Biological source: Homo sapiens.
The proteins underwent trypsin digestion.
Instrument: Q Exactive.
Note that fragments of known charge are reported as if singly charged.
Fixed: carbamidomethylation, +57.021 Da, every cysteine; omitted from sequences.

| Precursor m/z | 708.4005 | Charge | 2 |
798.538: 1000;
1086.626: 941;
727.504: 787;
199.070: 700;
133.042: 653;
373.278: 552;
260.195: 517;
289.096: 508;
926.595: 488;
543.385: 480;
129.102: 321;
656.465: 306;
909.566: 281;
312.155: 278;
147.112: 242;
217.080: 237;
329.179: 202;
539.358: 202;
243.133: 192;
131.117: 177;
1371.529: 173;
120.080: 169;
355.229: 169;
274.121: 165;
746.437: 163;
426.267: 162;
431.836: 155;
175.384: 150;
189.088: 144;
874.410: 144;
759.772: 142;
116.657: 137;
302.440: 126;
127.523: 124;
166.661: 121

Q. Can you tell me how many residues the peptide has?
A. The peptide is 13 residues long.

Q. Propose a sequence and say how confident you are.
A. ESLCQAALGLILK
Probability correct: 0.99
Not ruled out: none in contention

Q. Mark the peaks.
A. 798.538: y_8, 1086.626: y_10, 727.504: y_7, 199.070: b_2-18, 133.042: immonium C(cam), 373.278: y_3, 260.195: y_2, 289.096: int(CQ), 926.595: y_9, 543.385: y_5, 129.102: y_1-18, 656.465: y_6, 909.566: y_9-17, 312.155: b_3-18, 147.112: y_1, 217.080: b_2, 355.229: int(ALGL), 274.121: int(LC), 189.088: a_2

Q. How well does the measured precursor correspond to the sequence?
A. The error is +0.7 ppm, given a calculated m/z of 708.4000.

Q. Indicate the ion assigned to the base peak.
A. m/z 798.538 is assigned as y_8, that is, the last 8 residues (AALGLILK), charge 1+.

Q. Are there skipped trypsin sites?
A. None were missed.

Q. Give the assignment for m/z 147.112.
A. The m/z 147.112 peak is y_1, meaning the last residue (K), charge 1+.